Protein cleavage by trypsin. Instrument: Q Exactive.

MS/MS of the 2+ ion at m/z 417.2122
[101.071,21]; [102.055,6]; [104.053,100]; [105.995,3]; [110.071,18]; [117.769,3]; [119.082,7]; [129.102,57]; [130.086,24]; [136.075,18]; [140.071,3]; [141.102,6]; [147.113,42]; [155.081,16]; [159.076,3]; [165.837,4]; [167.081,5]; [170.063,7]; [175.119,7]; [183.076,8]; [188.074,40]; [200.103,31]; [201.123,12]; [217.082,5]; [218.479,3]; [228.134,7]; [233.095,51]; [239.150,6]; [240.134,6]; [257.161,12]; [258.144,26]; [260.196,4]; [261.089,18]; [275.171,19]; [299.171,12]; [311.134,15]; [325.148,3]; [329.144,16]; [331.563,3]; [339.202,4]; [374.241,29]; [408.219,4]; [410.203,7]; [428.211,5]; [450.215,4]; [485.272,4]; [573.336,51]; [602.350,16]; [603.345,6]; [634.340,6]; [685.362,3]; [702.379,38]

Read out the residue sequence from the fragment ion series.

The precursor at m/z 417.2122 with charge 2+ has a neutral mass of 832.410 Da.

With water plus a proton (19.018) as the starting point, the y ladder from the C-terminus reads:
y1 147.113: +128.095 = K
y2 275.171: +128.058 = Q
y3 374.241: +99.070 = V
y5 573.336: +199.095 = perhaps A + Q (order unknown)
y6 702.379: +129.043 = E
Spacing between the final y ion and MH+: 131.04 = M

Putting the steps together: ME[gap 199.095]VQK. This is not a full sequence.

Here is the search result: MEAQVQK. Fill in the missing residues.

Gap 199.095 -> AQ (199.096)
The whole peptide comes to 832.411 Da, against 832.410 measured.

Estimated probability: 0.98
Fragment matches: 101.071 -> immonium Q, 102.055 -> immonium E, 104.053 -> immonium M, 129.102 -> y1-H2O, 130.086 -> y1-NH3, 147.113 -> y1, 200.103 -> AQ internal, 228.134 -> QV internal, 233.095 -> a2, 257.161 -> y2-H2O, 258.144 -> y2-NH3, 261.089 -> b2, 275.171 -> y2, 299.171 -> AQV internal, 311.134 -> EAQ-H2O internal, 329.144 -> EAQ internal, 374.241 -> y3, 485.272 -> y4-NH3, 573.336 -> y5, 702.379 -> y6